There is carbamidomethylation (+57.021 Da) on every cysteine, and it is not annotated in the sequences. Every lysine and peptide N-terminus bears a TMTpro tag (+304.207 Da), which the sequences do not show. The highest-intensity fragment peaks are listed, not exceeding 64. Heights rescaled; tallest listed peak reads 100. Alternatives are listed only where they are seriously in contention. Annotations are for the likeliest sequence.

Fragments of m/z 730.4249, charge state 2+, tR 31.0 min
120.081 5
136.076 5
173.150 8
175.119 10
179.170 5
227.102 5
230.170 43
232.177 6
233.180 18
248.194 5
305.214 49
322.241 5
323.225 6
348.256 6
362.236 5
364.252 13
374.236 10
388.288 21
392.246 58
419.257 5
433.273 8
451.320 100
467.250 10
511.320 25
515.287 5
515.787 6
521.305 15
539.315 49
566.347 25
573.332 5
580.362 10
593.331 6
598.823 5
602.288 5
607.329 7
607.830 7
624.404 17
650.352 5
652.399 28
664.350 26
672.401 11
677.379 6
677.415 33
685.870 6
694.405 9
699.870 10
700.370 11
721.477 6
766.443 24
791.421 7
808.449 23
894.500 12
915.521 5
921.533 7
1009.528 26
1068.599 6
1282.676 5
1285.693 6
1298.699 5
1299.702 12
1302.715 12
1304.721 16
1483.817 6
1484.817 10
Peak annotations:
451.320,y1
566.347,y2
694.405,y3
808.449,y4
921.533,y5
1068.599,y6
392.246,b1
539.315,b2
652.399,b3
766.443,b4
894.500,b5
1009.528,b6
677.379,y3-NH3
791.421,y4-NH3
521.305,b2-H2O
364.252,a1
511.320,a2
624.404,a3
120.081,imm F
305.214,whole tag
Matches:
#1 SFINQDK (prob. 99%)
PTMs: only the fixed ones; Error: +1.7 ppm; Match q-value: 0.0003; Protein's organism: Rattus norvegicus; Neutral mass: 1458.835 Da; Order not fixed by the main ion series: none

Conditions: Sampled organism(s): Rattus norvegicus. Experimental condition: material: whole brain. The sample was digested using trypsin. Acquisition: HCD on Orbitrap Fusion.